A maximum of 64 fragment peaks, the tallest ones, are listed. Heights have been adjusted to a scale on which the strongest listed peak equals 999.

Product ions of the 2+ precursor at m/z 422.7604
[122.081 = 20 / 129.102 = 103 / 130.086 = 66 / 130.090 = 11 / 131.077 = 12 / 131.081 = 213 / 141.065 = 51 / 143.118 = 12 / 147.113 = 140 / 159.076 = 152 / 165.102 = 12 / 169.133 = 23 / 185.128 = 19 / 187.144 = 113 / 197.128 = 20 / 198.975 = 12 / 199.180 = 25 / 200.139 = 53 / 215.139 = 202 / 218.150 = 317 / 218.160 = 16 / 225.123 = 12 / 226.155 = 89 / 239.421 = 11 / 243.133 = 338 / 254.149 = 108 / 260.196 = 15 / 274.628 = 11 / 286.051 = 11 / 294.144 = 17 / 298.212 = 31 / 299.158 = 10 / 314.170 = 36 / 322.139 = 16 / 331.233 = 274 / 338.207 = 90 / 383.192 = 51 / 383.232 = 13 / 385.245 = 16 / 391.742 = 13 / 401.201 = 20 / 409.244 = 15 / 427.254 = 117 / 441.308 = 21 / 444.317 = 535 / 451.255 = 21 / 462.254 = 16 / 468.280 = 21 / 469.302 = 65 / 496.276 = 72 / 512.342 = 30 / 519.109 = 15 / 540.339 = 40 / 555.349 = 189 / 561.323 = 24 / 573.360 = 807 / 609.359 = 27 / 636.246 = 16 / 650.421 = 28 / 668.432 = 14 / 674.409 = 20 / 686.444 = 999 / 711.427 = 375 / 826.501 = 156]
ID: GTLELLAK - very high
Monoisotopic mass: 843.5066 Da
Precursor error: -0.4 ppm
Share of listed intensity explained: 80%
Bond coverage: 6 of 7
Precursor neutral mass: 843.506 Da
Residues whose order the peaks leave open: G1-T2
Assigned peaks: 686.44 [y6] | 573.36 [y5] | 444.32 [y4] | 243.13 [internal LE] | 218.15 [y2] | 331.23 [y3] | 131.08 [a2] | 215.14 [internal TL] | 555.35 [y5-H2O] | 159.08 [b2] | 147.11 [y1] | 427.25 [internal ELLA] | 187.14 [internal TL-CO] | 254.15 [b3-H2O] | 129.10 [y1-H2O] | 496.28 [b5-H2O] | 130.09 [y1-NH3] | 469.30 [internal LELL] | 200.14 [y2-H2O] | 141.07 [b2-H2O] | 383.19 [b4-H2O] | 298.21 [internal LLA] | 609.36 [b6-H2O] | 401.20 [b4] | 197.13 [internal TL-H2O] | 185.13 [internal LA] | 385.25 [y7-H2O 2+] | 668.43 [y6-H2O] | 225.12 [internal LE-H2O]

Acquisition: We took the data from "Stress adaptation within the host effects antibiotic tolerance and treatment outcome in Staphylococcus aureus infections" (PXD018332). Taxon: Staphylococcus aureus. Recorded for this sample: extract: insoluble protein fraction, trypsin digest. The digestion used trypsin. Instrument: Q Exactive.